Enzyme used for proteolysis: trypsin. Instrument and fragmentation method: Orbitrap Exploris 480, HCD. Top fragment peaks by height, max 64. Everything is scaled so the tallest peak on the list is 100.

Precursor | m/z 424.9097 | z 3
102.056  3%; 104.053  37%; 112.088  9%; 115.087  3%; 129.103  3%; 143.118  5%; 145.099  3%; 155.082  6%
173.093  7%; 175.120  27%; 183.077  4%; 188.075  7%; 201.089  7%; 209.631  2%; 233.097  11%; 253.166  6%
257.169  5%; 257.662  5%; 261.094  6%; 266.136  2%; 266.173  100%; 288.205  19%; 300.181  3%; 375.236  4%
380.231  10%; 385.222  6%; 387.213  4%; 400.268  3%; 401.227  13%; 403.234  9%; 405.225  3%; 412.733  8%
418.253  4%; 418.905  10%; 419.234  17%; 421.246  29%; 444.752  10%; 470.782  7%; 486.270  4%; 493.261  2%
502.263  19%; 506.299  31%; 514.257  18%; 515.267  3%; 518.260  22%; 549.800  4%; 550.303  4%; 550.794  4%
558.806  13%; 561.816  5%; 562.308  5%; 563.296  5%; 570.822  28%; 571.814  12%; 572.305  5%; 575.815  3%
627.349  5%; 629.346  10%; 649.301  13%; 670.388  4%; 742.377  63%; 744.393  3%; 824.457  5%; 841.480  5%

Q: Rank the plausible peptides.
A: LRDELDLSRR
P(correct): 99%
Runners-up: none

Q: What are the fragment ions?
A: 102.056: immonium E, 112.088: immonium R-NH3, 175.120: y1, 209.631: y3++, 253.166: b2-NH3, 257.169: y4-H2O++, 257.662: y4-NH3++, 266.173: y4++, 380.231: y6++, 385.222: b3, 387.213: y9+++, 401.227: y3-NH3, 418.253: y3, 418.905: parent-H2O+++, 419.234: parent-NH3+++, 444.752: y7++, 486.270: a4, 493.261: y8-H2O++, 502.263: y8++, 514.257: b4, 549.800: b9++, 550.303: b9++ M+1, 627.349: b5, 629.346: y5-NH3, 742.377: b6